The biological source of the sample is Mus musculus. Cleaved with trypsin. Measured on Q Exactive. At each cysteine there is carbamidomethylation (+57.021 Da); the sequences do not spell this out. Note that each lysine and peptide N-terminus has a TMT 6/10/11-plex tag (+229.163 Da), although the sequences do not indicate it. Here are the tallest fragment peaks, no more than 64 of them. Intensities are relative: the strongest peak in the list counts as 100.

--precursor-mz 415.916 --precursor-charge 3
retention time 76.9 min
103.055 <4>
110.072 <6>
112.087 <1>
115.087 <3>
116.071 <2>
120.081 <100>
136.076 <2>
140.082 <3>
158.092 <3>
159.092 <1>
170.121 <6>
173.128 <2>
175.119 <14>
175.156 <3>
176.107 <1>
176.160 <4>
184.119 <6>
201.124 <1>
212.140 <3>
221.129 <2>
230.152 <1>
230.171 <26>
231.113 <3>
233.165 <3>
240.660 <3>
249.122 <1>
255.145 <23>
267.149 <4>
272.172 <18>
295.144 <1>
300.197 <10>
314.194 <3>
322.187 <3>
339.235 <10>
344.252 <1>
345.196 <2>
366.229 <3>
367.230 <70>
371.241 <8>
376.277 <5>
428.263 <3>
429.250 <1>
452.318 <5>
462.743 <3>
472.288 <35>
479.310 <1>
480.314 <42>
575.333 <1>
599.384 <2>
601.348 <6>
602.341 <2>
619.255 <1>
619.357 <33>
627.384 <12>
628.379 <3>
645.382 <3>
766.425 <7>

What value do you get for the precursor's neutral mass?
It comes to 1244.726 Da, via (m/z − 1.00728) × 3.

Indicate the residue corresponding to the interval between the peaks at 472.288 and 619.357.
Measured gap 147.069 versus residue mass 147.068: a match to phenylalanine (F).

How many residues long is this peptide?
Residue count: 8.

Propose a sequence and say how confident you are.
HLFFTVPR (0.99)

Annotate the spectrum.
* 110.072 = immonium H
* 112.087 = immonium R-NH3
* 120.081 = immonium F
* 158.092 = y1-NH3
* 173.128 = internal TV-CO
* 175.119 = y1
* 184.119 = b1^2+
* 201.124 = internal TV
* 221.129 = internal FT-CO
* 230.171 = whole tag
* 231.113 = internal FT-H2O
* 240.660 = b2^2+
* 249.122 = internal FT
* 255.145 = y2-NH3
* 267.149 = internal FF-CO
* 272.172 = y2
* 295.144 = internal FF
* 314.194 = b3^2+
* 339.235 = a1
* 367.230 = b1
* 371.241 = y3
* 429.250 = b5-H2O^2+
* 452.318 = a2
* 472.288 = y4
* 480.314 = b2
* 599.384 = a3
* 601.348 = y5-H2O
* 619.357 = y5
* 627.384 = b3
* 766.425 = y6

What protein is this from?
Transformation/transcription domain-associated protein (Trrap, Q80YV3), residues 2272 to 2279.